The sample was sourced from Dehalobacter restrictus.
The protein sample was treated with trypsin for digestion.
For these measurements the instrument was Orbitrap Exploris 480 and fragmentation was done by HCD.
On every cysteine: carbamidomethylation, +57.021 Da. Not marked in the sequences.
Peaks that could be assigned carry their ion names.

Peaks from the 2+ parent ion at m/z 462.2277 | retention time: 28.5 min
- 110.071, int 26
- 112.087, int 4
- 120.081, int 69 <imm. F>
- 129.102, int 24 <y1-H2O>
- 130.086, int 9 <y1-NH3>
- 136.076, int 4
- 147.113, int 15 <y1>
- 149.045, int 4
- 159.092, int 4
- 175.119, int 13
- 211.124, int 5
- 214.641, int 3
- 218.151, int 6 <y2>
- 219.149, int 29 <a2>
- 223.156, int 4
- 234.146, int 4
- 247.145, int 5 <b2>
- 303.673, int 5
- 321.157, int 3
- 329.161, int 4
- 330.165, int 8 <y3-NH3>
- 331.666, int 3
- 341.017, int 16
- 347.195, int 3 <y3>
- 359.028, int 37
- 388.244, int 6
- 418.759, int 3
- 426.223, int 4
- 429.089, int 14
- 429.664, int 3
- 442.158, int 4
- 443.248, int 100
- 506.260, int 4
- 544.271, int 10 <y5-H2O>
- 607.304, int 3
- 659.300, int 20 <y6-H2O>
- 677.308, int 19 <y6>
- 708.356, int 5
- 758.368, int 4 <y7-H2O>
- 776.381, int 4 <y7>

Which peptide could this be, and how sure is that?
- FVDSQEAK, probability 0.99

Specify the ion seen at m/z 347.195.
m/z 347.195 is identified as y3, representing the last 3 residues (EAK), charge 1+.

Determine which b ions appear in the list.
b2.